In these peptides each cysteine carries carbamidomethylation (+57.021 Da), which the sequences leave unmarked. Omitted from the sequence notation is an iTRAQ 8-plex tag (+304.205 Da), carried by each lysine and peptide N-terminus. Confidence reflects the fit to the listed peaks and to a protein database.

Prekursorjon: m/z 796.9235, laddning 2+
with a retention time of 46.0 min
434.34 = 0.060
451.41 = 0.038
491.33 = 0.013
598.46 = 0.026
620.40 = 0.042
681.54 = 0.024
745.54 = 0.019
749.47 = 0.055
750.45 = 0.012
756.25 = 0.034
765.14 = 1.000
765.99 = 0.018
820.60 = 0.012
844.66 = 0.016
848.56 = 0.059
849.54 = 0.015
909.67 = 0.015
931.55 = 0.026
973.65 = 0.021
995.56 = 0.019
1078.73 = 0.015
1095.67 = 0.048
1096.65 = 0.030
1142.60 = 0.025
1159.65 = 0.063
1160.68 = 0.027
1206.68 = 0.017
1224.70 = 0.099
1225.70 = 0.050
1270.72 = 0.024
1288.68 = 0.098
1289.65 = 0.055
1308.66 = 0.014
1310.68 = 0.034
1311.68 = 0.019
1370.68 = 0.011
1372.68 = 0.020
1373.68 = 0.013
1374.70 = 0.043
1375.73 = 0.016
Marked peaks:
451.41  y1
491.33  b2
598.46  y2
620.40  b3
745.54  y3
749.47  b4
750.45  b4+i
848.56  b5
849.54  b5+i
973.65  y5
995.56  b6
1159.65  y7
1160.68  y7+i
Peptide call: EGEEVM(ox)FK, probability 0.99
Mods: oxidation on M6
Chemical formula: C56[13C]14H113N15[15N]2O22S
Mass error: -3.3 ppm
Share of listed intensity explained: 18%
Cleavages seen: 7 of 7
Measured neutral mass: 1591.832 Da
Residues the ladder does not order: none

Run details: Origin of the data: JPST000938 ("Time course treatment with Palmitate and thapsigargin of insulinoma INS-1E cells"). The sample was prepared from Rattus rattus. Recorded for this sample: material: INS-1E insulinoma cells; strain: INS-1E. Digestion enzyme: trypsin. For these measurements the instrument was LTQ Orbitrap Velos and fragmentation was done by CID. Fragment masses are of low resolution, good to about 0.5 m/z.